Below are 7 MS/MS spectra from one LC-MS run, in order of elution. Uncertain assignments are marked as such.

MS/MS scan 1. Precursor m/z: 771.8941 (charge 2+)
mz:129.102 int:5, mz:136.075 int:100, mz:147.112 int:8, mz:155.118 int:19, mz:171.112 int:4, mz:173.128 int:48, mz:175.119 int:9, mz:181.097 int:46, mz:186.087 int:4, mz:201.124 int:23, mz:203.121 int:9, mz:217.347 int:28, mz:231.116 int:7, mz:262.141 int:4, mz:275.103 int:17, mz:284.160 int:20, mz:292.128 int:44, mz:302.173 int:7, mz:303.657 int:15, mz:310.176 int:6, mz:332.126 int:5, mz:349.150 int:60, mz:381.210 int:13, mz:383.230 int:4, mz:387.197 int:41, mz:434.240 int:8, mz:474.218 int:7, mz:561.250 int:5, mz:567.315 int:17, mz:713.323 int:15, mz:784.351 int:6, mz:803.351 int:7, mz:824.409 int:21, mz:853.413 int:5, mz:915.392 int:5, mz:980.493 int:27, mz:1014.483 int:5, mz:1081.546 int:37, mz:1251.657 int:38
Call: YQGITGVQESVAYK (99%)
Formula: C69H107N17O23
Calculated mass: 1541.7726 Da
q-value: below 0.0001
Measured neutral mass: 1541.774 Da
Residues the ladder does not order: Y1-Q2, G6-V7, Q8-E9, S10-V11
Fragment assignments:
ion	m/z
y1	147.11
y2	310.18
y3	381.21
y5	567.32
y7	824.41
y9	980.49
y10	1081.55
y12	1251.66
b2	292.13
b3	349.15
y1-H2O	129.10
b2-NH3	275.10
b3-NH3	332.13
internal-GI	171.11
internal-QG	186.09
imm(Y)	136.08

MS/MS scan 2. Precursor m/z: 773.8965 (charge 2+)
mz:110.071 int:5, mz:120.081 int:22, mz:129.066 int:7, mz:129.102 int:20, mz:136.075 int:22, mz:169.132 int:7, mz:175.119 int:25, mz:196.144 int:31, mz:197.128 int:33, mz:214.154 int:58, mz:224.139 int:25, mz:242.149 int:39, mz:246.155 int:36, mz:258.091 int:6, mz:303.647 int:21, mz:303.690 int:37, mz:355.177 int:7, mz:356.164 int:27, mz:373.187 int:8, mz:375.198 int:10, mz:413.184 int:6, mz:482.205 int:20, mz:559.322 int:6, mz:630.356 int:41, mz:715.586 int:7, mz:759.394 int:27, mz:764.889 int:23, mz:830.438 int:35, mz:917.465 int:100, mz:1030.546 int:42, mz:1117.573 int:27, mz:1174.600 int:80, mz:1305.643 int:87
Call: QLMGSLSAEAAIEAR (99%)
Formula: C64H111N19O23S
Calculated mass: 1545.7821 Da
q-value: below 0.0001
Measured neutral mass: 1545.778 Da
Residues the ladder does not order: Q1-L2, A11-I12
Fragment assignments:
ion	m/z
y1	175.12
y2	246.16
y3	375.20
y5	559.32
y6	630.36
y7	759.39
y8	830.44
y9	917.47
y10	1030.55
y11	1117.57
y12	1174.60
y13	1305.64
b2	242.15
b3	373.19
b2-H2O	224.14
b3-H2O	355.18
b3-NH3	356.16
b4-NH3	413.18
a2	214.15
prec-H2O(2+)	764.89

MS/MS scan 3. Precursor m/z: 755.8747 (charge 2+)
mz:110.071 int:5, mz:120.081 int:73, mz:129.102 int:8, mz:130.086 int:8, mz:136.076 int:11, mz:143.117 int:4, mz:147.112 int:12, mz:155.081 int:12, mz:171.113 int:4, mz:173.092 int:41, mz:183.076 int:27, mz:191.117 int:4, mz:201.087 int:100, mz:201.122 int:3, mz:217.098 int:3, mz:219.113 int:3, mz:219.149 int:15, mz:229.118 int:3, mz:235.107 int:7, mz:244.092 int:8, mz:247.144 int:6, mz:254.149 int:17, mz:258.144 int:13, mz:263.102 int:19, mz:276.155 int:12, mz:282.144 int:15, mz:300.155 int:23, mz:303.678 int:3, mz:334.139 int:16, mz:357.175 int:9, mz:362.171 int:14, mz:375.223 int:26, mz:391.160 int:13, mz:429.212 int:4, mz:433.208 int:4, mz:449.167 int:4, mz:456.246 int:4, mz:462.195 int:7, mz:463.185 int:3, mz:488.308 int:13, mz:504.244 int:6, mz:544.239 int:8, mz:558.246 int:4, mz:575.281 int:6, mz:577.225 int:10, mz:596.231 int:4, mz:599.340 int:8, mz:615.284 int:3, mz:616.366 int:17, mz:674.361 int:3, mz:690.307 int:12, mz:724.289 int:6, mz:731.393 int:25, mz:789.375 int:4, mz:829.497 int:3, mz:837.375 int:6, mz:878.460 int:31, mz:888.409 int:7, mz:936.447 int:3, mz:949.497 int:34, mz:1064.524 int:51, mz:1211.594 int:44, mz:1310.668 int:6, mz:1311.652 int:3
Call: AEQM[Oxidation]LFITNANSR (25%)
Measured neutral mass: 1509.735 Da
Fragment assignments:
ion	m/z
y11	1310.67
b2	201.09
b9	1064.52
y4-H2O	429.21
y5-NH3	544.24
b2-H2O	183.08
a2	173.09
imm(F)	120.08

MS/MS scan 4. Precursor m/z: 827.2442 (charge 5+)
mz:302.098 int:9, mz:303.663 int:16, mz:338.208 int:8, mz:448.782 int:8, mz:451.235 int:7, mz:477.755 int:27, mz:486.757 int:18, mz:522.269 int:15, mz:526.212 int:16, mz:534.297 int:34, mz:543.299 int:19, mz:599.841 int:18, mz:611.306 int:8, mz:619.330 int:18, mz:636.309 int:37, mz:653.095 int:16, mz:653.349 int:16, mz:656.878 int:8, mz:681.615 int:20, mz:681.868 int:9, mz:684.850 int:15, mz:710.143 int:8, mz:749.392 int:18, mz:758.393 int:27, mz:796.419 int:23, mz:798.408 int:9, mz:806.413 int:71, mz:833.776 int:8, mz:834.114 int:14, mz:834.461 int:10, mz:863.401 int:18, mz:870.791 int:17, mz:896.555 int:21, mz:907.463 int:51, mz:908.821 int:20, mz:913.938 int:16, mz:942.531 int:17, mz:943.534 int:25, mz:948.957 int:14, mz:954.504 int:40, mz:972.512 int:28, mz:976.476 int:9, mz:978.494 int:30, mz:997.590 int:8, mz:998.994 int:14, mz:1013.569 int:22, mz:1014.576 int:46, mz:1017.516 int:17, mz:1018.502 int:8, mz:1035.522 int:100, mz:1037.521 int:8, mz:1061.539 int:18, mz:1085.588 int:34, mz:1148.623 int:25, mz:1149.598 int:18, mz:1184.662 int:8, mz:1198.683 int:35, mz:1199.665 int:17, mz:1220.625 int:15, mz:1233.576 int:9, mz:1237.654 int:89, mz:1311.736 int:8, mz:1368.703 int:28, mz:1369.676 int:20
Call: QIIEFGNPKPLLATEIPEREHVDLIMLGATGLNAFER (90%)
Formula: C186H299N49O55S
Calculated mass: 4131.1827 Da
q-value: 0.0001
Measured neutral mass: 4131.185 Da
Residues the ladder does not order: Q1-T14, E15-M26, F35-R37
Fragment assignments:
ion	m/z
y3	451.24
y4	522.27
y5	636.31
y6	749.39
y7	806.41
y8	907.46
y9	978.49
y10	1035.52
y11	1148.62
y23(3+)	870.79
y10-H2O	1017.52
y10-NH3	1018.50
b3-NH3	338.21

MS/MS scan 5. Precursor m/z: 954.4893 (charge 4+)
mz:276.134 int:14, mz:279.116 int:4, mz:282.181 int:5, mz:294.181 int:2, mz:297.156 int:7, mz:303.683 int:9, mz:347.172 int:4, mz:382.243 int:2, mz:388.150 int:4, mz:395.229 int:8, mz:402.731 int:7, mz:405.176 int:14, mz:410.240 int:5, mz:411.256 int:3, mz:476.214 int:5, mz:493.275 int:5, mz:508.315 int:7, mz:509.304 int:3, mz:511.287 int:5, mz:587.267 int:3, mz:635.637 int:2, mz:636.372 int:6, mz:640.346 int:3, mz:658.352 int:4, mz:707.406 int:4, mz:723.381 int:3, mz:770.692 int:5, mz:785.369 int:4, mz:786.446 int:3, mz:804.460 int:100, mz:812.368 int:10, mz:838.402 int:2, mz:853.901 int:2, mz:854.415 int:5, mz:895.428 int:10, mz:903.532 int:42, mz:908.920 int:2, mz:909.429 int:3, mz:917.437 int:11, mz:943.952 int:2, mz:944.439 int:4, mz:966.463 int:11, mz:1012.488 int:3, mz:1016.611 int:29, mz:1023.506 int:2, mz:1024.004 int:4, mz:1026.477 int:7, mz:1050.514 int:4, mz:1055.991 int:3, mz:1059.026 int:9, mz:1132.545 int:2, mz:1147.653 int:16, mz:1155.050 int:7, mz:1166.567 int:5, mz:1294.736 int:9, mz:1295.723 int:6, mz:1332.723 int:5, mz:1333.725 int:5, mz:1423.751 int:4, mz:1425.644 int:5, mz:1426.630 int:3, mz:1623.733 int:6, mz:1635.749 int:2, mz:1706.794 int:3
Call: VLPTPMMNIINGGSHSDAPIAFQEFM[Oxidation]IVPAGAPTFK (60%)
Measured neutral mass: 3813.928 Da
Fragment assignments:
ion	m/z
y2	294.18
y3	395.23
y13	1423.75
b4	411.26
b5	508.32
b20(2+)	1023.51
b21(2+)	1059.03
b22(2+)	1132.55
b18-H2O(2+)	909.43
b21-NH3(2+)	1050.51
b20(2+) 13C	1024.00

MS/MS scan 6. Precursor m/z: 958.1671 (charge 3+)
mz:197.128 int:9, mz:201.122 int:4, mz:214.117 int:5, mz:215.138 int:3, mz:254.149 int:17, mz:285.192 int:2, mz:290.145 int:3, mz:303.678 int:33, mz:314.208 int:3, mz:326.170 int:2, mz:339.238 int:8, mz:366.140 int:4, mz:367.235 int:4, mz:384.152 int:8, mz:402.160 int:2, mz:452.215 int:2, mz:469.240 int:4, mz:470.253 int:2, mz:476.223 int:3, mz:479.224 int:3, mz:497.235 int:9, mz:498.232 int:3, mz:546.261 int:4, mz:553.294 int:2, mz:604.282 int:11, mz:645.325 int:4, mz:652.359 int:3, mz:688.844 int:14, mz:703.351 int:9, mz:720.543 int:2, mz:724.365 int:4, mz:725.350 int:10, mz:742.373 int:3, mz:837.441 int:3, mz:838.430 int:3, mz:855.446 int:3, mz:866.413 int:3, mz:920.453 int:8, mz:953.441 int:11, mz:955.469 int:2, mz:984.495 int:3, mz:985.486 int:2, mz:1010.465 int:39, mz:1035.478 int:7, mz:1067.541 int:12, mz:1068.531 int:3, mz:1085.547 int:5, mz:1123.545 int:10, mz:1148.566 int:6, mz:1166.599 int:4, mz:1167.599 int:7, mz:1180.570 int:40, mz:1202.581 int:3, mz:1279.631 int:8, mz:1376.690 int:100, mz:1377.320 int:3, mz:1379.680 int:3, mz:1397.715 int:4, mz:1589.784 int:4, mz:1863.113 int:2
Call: EGNTIGGIIETVVGGVPVGLGSYVQWDR (99%)
Formula: C128H202N34O41
Calculated mass: 2871.4767 Da
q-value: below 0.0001
Measured neutral mass: 2871.479 Da
Residues the ladder does not order: E1-T4, I5-I8, D27-R28
Fragment assignments:
ion	m/z
y2	290.15
y3	476.22
y4	604.28
y5	703.35
y6	866.41
y7	953.44
y8	1010.47
y9	1123.55
y10	1180.57
y11	1279.63
y12	1376.69
y12(2+)	688.84
y15	1589.78
b4	402.16
b8	742.37
b9	855.45
b10	984.50
b11	1085.55
b15	1397.72
b4-H2O	384.15
b5-H2O	497.24
b8-H2O	724.37
b8-NH3	725.35
b9-H2O	837.44
b9-NH3	838.43
b11-H2O	1067.54
b12-H2O	1166.60
b12-NH3	1167.60
internal-VP	197.13
internal-TV	201.12
internal-VGG	214.12
internal-TI	215.14
internal-GVP	254.15
internal-PVGL	367.24

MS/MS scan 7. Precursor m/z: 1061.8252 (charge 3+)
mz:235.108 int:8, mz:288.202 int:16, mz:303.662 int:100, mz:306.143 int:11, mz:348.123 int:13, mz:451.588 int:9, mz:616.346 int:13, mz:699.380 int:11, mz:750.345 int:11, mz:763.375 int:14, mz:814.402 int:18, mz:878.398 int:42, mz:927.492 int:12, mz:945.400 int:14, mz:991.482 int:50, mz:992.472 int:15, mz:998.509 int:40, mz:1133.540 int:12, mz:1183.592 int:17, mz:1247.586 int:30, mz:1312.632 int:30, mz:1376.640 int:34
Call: MDTYSLYAIYAAMEAIENAALDM[Oxidation]AQEIR (90%)
Formula: C138H215N33O47S3
Calculated mass: 3182.4610 Da
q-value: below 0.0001
Measured neutral mass: 3182.454 Da
Residues the ladder does not order: M1-T3, Y4-A8, I9-I16, N18-A20, A24-E26, I27-R28
Fragment assignments:
ion	m/z
y2	288.20
y5	616.35
y6	763.38
y7	878.40
y8	991.48
y11	1247.59
y12	1376.64
b3	348.12
b8	945.40
y6-CH4SO	699.38
y7-CH4SO	814.40
y8-CH4SO	927.49
internal-YA	235.11
internal-YAA	306.14

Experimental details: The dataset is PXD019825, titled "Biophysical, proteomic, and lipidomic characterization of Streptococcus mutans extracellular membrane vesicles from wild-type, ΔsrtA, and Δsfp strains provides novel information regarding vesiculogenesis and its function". The material is from Streptococcus mutans serotype C. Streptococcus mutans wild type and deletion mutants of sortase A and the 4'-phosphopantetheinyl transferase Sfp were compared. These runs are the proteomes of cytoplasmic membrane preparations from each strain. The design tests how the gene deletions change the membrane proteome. Sample conditions: material: cytoplasmic membrane; medium: Terleckyj defined medium; genotype: wild type. Digestion enzyme: trypsin. The experiment used Q Exactive HF as its mass spectrometer.